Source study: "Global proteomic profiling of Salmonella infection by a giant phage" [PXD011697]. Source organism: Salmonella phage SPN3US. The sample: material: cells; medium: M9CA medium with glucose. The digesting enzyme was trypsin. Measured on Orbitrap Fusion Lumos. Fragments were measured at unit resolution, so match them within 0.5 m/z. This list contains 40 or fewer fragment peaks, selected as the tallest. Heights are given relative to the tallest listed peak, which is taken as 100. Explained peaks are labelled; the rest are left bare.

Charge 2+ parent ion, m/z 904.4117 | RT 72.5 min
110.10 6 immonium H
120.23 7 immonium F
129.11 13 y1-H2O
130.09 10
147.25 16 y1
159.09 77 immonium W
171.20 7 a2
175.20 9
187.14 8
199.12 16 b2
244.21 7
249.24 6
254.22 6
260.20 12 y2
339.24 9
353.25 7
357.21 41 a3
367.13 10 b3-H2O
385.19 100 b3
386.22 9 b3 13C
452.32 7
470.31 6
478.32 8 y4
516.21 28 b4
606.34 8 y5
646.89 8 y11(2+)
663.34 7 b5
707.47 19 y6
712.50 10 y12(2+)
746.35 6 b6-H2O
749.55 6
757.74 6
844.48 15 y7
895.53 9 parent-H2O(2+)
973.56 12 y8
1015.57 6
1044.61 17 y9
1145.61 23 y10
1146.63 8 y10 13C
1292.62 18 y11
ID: (+26.02)-DGWMFTAEHTQSMLK
Est. probability: 85%
Runners-up: none found